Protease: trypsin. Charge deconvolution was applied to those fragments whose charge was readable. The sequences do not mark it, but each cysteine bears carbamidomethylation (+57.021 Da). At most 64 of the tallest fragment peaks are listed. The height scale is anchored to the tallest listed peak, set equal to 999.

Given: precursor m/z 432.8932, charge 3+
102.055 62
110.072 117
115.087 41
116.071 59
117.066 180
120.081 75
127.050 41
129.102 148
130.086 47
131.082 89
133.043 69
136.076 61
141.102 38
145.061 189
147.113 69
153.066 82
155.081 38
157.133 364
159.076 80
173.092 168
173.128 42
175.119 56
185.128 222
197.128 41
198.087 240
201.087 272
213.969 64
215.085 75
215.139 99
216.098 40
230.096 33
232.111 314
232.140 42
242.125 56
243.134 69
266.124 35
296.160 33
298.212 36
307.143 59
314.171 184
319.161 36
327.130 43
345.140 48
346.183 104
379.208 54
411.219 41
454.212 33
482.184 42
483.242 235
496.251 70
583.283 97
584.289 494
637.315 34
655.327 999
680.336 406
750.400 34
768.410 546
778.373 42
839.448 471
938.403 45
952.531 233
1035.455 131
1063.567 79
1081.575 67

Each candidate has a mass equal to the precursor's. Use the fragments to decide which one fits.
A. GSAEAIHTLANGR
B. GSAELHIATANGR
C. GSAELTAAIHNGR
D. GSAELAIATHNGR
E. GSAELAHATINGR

Answer: D, GSAELAIATHNGR. Ion matches (b and y): 9 for A, 9 for B, 11 for C, 14 for D and 10 for E.

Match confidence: almost certain
Ion assignments: y6 655.327 | y7 768.410 | y5 584.289 | y8 839.448 | int LA-CO 157.133 | int AE 201.087 | b3-H2O 198.087 | y4 483.242 | y9 952.531 | int LA 185.128 | b2 145.061 | int AEL 314.171 | a2 117.066 | int AT 173.092 | Imm-H 110.072 | y3 346.183 | int EL-CO 215.139 | int SA-CO 131.082 | int SA 159.076 | y10-H2O 1063.567 | int EL 243.134 | y10 1081.575 | Imm-E 102.055 | y1 175.119 | y4++ 242.125 | b4 345.140 | b4-H2O 327.130 | y2 232.140 | b2-H2O 127.050 | y8-H2O++ 411.219 | b3 216.098 | int AT-H2O 155.081 | y6-H2O++ 319.161 | int LAI 298.212 | y6-H2O 637.315 | y7-H2O 750.400 | int AEL-H2O 296.160